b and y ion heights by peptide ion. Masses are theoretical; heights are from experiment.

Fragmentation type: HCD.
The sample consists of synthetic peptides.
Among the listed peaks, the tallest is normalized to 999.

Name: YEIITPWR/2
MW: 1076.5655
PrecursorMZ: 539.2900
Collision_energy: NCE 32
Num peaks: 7
293.113 599 b2
336.695 160 y5^2
393.237 20 y6^2
406.197 10 b3
672.383 999 y5
785.467 240 y6
914.509 60 y7

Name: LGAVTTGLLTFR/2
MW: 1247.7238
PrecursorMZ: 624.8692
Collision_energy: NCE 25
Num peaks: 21
171.113 140 b2
175.119 20 y1
242.150 440 b3
322.187 40 y2
341.218 180 b4
423.235 110 y3
442.266 90 b5
454.764 20 y8^2
504.298 50 y9^2
536.319 120 y4
539.816 30 y10^2
543.314 40 b6
649.403 70 y5
706.425 440 y6
713.419 30 b8
807.472 539 y7
826.503 20 b9
908.520 999 y8
1007.588 180 y9
1078.625 50 y10
1135.647 80 y11

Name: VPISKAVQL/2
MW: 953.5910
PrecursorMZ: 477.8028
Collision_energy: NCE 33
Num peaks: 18
132.102 130 y1
197.128 240 b2
260.160 110 y2
298.692 40 b6^2
310.213 20 b3
359.229 30 y3
397.245 30 b4
412.255 10 b8^2
428.269 999 y8^2
430.266 20 y4
525.340 20 b5
558.361 70 y5
596.377 270 b6
645.393 679 y6
695.445 40 b7
758.477 380 y7
823.504 20 b8
855.530 180 y8

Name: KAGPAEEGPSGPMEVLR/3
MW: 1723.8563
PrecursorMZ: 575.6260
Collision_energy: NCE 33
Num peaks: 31
175.119 699 y1
200.139 80 b2
257.161 50 b3
277.650 20 b6^2
288.203 270 y2
324.181 20 y5^2
342.172 50 b7^2
354.214 40 b4
370.682 30 b8^2
372.707 789 y6^2
387.271 330 y3
401.218 150 y7^2
419.209 20 b9^2
425.251 160 b5
462.725 30 b10^2
491.235 50 b11^2
493.260 310 y9^2
516.314 649 y4
521.771 90 y10^2
539.762 20 b12^2
554.293 360 b6
647.354 629 y5
683.336 210 b7
740.357 569 b8
744.407 999 y6
801.429 649 y7
888.461 519 y8
924.442 110 b10
981.464 150 b11
985.514 110 y9
1042.535 60 y10